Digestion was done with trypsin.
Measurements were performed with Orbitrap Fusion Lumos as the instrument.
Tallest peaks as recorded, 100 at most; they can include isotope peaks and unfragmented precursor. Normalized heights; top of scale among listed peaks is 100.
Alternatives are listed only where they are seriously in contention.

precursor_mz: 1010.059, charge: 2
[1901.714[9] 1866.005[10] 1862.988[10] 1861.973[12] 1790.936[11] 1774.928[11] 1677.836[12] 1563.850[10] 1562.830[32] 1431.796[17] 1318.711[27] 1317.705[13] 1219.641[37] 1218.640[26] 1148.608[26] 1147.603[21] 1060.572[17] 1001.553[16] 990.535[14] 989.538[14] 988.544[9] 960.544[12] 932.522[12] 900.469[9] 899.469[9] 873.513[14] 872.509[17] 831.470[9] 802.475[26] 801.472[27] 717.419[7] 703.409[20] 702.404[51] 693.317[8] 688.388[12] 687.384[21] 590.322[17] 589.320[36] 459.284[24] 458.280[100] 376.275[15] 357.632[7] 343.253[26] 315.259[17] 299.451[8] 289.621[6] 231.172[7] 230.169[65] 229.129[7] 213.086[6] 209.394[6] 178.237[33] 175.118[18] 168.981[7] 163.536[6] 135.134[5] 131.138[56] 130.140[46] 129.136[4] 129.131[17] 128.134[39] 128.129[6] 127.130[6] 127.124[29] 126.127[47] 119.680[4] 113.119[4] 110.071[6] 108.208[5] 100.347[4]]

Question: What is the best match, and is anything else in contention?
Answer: {"[+229.1629]-LDMLVASAGTGGTITGVAR": "99%"}

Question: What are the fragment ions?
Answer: 126.127 is reporter, 127.124 is reporter, 127.130 is reporter, 128.129 is reporter, 128.134 is reporter, 129.131 is reporter, 129.136 is reporter, 130.140 is reporter, 131.138 is reporter, 175.118 is y1, 229.129 is y2-NH3, 230.169 is cleaved tag, 231.172 is cleaved tag 13C, 315.259 is a1, 343.253 is b1, 458.280 is b2, 459.284 is b2 13C, 589.320 is b3, 590.322 is b3 13C, 702.404 is b4, 703.409 is b4 13C, 717.419 is y7, 801.472 is b5, 802.475 is b5 13C, 831.470 is y9, 872.509 is b6, 873.513 is b6 13C, 932.522 is y10, 989.538 is y11, 990.535 is y11 13C, 1060.572 is y12, 1147.603 is y13, 1148.608 is y13 13C, 1218.640 is y14, 1219.641 is y14 13C, 1317.705 is y15

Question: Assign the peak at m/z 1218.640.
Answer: m/z 1218.640 is y14: the last 14 residues (ASAGTGGTITGVAR), charge 1+.

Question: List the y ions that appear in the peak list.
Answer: y1, y7, y9, y10, y11, y12, y13, y14 and y15.